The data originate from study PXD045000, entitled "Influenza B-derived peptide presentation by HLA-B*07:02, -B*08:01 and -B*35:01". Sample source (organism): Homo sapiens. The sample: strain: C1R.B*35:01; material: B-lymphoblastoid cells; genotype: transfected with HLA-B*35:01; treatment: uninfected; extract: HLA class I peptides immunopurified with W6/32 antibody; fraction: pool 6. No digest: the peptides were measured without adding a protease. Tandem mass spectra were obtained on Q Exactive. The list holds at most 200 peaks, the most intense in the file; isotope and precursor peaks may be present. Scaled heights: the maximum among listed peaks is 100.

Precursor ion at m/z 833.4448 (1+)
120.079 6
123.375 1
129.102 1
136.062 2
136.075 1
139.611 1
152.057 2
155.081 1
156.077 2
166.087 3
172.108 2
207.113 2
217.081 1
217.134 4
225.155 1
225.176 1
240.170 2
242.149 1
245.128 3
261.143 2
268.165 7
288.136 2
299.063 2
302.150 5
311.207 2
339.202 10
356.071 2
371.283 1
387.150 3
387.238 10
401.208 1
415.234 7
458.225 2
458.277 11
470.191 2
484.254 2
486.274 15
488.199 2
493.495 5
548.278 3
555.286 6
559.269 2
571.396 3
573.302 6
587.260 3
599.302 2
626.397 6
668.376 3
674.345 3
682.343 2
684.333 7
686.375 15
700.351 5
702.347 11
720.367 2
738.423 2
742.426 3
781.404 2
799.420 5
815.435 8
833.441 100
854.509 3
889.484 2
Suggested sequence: FPGLASEL (99%)
Mods: none | Elemental formula: C39H60N8O12 | Theoretical neutral mass: 832.4331 Da | Precursor mass error: +5.3 ppm | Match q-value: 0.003 | From protein: Up-regulator of cell proliferation (URGCP, Q8TCY9) | Location: 646-653 | Neutral mass: 832.438 Da | Residues whose order the peaks leave open: none
Peak assignments:
- y2, 261.143
- y7, 686.375
- b2, 245.128
- b3, 302.150
- b4, 415.234
- b5, 486.274
- b6, 573.302
- b7, 702.347
- y4-H2O, 401.208
- b6-H2O, 555.286
- b7-H2O, 684.333
- a2, 217.134
- a4, 387.238
- a5, 458.277
- precursor-H2O, 815.435
- precursor, 833.441
- internal PG, 155.081
- internal SE, 217.081
- internal GLA, 242.149
- internal PGL, 268.165
- internal PGLA, 339.202
- imm(F), 120.079